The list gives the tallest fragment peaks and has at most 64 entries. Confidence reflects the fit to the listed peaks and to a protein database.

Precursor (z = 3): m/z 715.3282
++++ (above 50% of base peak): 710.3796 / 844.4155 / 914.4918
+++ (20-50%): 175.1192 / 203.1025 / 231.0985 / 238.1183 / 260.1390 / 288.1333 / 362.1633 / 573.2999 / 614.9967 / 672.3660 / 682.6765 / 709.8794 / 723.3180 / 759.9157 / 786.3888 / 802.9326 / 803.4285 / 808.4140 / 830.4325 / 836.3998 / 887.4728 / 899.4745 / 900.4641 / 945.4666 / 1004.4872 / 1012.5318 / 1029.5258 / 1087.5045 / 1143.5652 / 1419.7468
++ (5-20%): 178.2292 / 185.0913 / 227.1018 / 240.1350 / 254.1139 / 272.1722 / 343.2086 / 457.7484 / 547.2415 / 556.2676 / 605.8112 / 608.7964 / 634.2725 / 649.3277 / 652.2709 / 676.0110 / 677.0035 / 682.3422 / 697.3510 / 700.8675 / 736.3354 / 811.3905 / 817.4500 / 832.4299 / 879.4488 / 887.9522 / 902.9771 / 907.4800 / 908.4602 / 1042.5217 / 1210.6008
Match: HRDGGEALVS(ph)PDGTVTEAPR
Confidence: 0.90
Other candidates: -
Protein: Putative adenosylhomocysteinase 3 (Ahcyl2, Q68FL4)
Observed mass: 2142.963 Da
Residues whose order the peaks leave open: H1-A7, V9-S10, G13-T14, T16-E17
Peak annotations: y1+ at 175.12 | y2+ at 272.17 | y3+ at 343.21 | b7++ at 362.16 | y5-NH3+ at 556.27 | y5+ at 573.30 | y12-H3PO4++ at 605.81 | b12-H3PO4++ at 608.80 | b6-H2O+ at 634.27 | y6+ at 672.37 | precursor-H3PO4+++ at 682.68 | b7+ at 723.32 | y8+ at 830.43 | b8+ at 836.40 | y9+ at 945.47 | b10-H3PO4+ at 1004.49 | y10+ at 1042.52 | y12-H3PO4+ at 1210.60

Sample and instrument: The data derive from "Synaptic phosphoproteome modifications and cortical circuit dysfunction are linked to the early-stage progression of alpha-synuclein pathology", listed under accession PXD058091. The sample was sourced from Mus musculus. Recorded for this sample: strain: C57; material: sensorimotor cortex homogenate; treatment: monomeric alpha-synuclein (control); time: 3 months post-injection; extract: phosphopeptide enrichment (PolyMAC). Proteins were digested with trypsin. Peptides were fragmented with HCD and the spectra were recorded on Orbitrap Fusion Lumos.